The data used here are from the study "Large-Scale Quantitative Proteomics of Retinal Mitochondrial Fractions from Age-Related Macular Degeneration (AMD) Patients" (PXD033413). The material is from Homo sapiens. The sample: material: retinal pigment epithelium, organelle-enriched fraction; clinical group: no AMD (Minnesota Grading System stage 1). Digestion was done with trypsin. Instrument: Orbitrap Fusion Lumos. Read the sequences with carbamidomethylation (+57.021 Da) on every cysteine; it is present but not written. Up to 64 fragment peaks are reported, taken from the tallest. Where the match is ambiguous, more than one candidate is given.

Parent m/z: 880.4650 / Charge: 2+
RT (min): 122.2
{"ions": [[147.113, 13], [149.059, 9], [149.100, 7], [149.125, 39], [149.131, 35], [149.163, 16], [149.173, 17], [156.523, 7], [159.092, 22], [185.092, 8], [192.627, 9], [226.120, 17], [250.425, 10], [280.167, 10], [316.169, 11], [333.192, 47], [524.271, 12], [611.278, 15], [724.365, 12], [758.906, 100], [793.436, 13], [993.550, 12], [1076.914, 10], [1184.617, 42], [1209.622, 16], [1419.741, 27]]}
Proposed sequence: DKPPLTDLGVLYDWK
Est. probability: 99%
Modifications: none
Calculated mass: 1758.9192 Da
Error: -2.2 ppm
Bonds covered: 8 of 14
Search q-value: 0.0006
Protein's organism: Homo sapiens
Peak identities: 147.113 (y(1)+), 159.092 (immonium W), 226.120 (b(2)-H2O+), 316.169 (y(2)-NH3+), 333.192 (y(2)+), 524.271 (internal PPLTD), 611.278 (y(4)+), 724.365 (y(5)+), 758.906 (y(13)++), 993.550 (y(8)+), 1209.622 (y(10)+), 1419.741 (y(12)+)